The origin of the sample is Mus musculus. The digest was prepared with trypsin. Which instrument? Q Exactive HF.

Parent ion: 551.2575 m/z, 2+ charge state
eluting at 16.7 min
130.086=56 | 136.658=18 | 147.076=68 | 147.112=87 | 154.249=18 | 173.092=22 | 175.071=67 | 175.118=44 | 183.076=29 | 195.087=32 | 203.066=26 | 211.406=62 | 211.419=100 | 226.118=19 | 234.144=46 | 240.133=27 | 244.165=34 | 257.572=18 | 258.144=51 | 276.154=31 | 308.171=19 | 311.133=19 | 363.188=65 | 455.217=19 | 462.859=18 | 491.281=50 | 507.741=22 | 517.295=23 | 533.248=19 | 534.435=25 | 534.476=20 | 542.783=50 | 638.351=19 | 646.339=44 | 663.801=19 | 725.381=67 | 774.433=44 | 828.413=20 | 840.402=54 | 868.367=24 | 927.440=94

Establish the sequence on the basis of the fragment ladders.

A neutral mass of 1100.500 Da follows from the precursor at m/z 551.2575 with charge 2+.

In the y series, reading runs from the C-terminus and begins at water plus a proton (19.018):
y1 147.112: +128.094 = K
y2 276.154: +129.042 = E
y3 363.188: +87.034 = S
y4 491.281: +128.093 = K
y5 638.351: +147.070 = F
y6 725.381: +87.030 = S
y7 840.402: +115.021 = D
y8 927.440: +87.038 = S
MH+ minus the last y ion: 174.07 = perhaps S + S

Result: <gap 174.07>SDSFKSEK, incomplete where a mass is shown.

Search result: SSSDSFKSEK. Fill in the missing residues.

The gap of 174.07 is SS, calculated 174.064.
The peptide's calculated mass is 1100.499 Da.

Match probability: 99%
Identified fragments:
y1-NH3+: 130.086
a2+: 147.076
y1+: 147.112
b2+: 175.071
internal SD: 203.066
y2-H2O+: 258.144
y2+: 276.154
y3+: 363.188
y8-H2O++: 455.217
y4+: 491.281
y9++: 507.741
y5+: 638.351
y6+: 725.381
y7+: 840.402
y8+: 927.440